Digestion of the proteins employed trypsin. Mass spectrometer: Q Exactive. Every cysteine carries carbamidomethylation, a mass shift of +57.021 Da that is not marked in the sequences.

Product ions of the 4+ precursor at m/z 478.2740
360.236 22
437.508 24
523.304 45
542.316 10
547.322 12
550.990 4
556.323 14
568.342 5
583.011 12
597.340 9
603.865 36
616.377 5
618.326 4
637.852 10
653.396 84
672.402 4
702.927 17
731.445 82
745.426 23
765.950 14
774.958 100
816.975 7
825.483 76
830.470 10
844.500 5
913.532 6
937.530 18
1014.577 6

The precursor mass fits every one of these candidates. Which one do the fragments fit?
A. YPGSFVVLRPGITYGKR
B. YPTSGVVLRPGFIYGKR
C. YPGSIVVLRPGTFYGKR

Best fit: B
b and y ions matched to peaks: 4 for A, 12 for B and 4 for C.

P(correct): 0.99
Fragment matches: y3 at 360.236, y16++++ at 437.508, y4 at 523.304, y9++ at 547.322, y16+++ at 583.011, y10++ at 603.865, b12++ at 637.852, y11++ at 653.396, y12++ at 702.927, y13++ at 731.445, y14-H2O++ at 765.950, y14++ at 774.958, y15-NH3++ at 816.975, y15++ at 825.483, y8 at 937.530